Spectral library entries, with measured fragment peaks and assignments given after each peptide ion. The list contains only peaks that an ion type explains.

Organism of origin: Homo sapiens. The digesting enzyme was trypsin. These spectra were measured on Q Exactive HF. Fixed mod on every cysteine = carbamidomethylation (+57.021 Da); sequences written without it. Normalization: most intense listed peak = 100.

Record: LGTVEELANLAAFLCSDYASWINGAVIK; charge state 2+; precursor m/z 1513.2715
- 129.103 | 7 (y1-H2O),
- 147.113 | 22 (y1),
- 159.092 | 8 (immonium W),
- 201.123 | 8 (int. TV),
- 228.134 | 25 (int. NL),
- 229.118 | 18 (int. VE),
- 243.108 | 23 (int. NGA),
- 254.149 | 28 (b3-H2O),
- 259.093 | 16 (int. EE),
- 260.195 | 32 (y2),
- 272.160 | 20 (b3),
- 274.120 | 8 (int. LC),
- 299.171 | 22 (int. LAN),
- 353.219 | 18 (b4-H2O),
- 354.165 | 22 (int. EEL-H2O),
- 358.159 | 18 (int. VEE),
- 359.266 | 39 (y3),
- 372.178 | 29 (int. EEL),
- 387.188 | 19 (int. GTVE),
- 430.301 | 14 (y4),
- 443.212 | 8 (int. EELA),
- 471.243 | 16 (int. VEEL),
- 482.262 | 33 (b5-H2O),
- 487.323 | 54 (y5),
- 500.265 | 18 (b5),
- 601.370 | 100 (y6),
- 611.303 | 67 (b6-H2O),
- 629.312 | 51 (b6),
- 714.452 | 71 (y7),
- 724.389 | 37 (b7-H2O),
- 742.400 | 31 (b7),
- 795.428 | 40 (b8-H2O),
- 813.435 | 42 (b8),
- 900.532 | 44 (y8),
- 909.465 | 17 (b9-H2O),
- 910.452 | 41 (b9-NH3),
- 927.480 | 46 (b9),
- 987.563 | 50 (y9),
- 1022.534 | 17 (b10-H2O),
- 1023.539 | 30 (b10-NH3),
- 1040.558 | 63 (b10),
- 1058.595 | 40 (y10),
- 1094.566 | 19 (b11-NH3),
- 1111.587 | 18 (b11),
- 1182.632 | 9 (b12),
- 1221.664 | 32 (y11),
- 1336.673 | 7 (y12),
- 1423.726 | 28 (y13),
- 1583.750 | 48 (y14),
- 1696.837 | 48 (y15),
- 1843.906 | 38 (y16),
- 1914.954 | 39 (y17),
- 1985.981 | 38 (y18),
- 2099.032 | 7 (y19)
Confidence: very strong, 99%